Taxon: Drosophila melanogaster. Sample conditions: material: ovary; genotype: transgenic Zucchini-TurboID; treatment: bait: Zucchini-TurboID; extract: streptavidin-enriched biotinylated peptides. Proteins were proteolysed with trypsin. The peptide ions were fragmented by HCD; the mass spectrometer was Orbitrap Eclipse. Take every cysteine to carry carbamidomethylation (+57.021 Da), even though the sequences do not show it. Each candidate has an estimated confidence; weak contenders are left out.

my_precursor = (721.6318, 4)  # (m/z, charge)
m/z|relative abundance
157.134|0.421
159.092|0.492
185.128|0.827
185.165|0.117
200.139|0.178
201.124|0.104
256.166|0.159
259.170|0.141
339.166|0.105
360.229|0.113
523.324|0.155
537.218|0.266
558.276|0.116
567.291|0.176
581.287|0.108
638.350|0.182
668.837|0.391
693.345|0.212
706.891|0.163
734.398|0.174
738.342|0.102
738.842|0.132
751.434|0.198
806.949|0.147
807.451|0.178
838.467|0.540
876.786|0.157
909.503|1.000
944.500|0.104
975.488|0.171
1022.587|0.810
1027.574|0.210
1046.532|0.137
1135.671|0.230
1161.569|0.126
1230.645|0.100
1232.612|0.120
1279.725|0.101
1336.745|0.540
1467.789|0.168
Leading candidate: IAAPQERLYSTWMGGSILASLDTFKK
Match confidence: 99%
Other contenders: none
Mods: none | Elemental formula: C131H207N33O38S | Monoisotopic mass: 2882.5001 Da | Matched intensity: 64% | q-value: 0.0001 | Species: Drosophila melanogaster | Residues the ladder does not order: I1-A2, P4-T11, G15-S16, T23-K26
Marked peaks: y4 = 523.324, y5 = 638.350, y6 = 751.434, y7 = 838.467, y8 = 909.503, y9 = 1022.587, y10 = 1135.671, y12 = 1279.725, y13 = 1336.745, y14 = 1467.789, y14(2+) = 734.398, y23(3+) = 876.786, b2 = 185.128, b3 = 256.166, b11 = 1230.645, a2 = 157.134, int(SI) = 201.124, W immonium = 159.092